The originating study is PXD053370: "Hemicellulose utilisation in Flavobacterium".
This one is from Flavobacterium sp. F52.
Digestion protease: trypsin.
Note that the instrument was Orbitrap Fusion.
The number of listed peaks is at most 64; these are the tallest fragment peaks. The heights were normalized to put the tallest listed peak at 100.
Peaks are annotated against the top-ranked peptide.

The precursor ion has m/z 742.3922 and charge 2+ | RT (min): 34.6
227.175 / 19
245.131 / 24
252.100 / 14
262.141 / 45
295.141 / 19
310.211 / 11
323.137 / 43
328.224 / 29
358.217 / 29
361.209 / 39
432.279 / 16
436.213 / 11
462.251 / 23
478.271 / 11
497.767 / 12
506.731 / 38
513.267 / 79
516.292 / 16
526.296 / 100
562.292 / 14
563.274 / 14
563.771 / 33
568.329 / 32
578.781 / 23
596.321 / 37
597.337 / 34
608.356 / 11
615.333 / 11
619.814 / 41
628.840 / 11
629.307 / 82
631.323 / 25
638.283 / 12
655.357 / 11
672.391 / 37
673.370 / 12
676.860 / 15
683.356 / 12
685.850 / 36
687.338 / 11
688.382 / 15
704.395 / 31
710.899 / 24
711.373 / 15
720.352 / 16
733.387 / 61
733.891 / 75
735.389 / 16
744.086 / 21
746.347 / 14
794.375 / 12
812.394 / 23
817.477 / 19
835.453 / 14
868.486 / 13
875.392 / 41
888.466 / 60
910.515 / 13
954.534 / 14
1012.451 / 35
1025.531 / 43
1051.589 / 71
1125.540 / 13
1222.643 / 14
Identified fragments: 262.14 [y2], 361.21 [y3], 462.25 [y4], 672.39 [y6], 888.47 [y8], 1025.53 [y9], 513.27 [y9++], 578.78 [y10++], 629.31 [y11++], 685.85 [y12++], 227.18 [b2], 328.22 [b3], 596.32 [b5], 683.36 [b6], 812.39 [b7], 562.29 [b10++], 1222.64 [b11], 655.36 [y6-NH3], 676.86 [y12-H2O++], 310.21 [b3-H2O], 794.38 [b7-H2O], 568.33 [a5], 733.39 [precursor-H2O++], 733.89 [precursor-NH3++]
Putative peptide: LLTMHSEPLTVDK
Probability: 0.99
Modifications: none
Molecular formula: C65H110N16O21S
Calculated mass: 1482.7752 Da
Share of listed intensity explained: 47%
Bond coverage: 10 of 12
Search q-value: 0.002
Order not fixed by the main ion series: P8-L9, D12-K13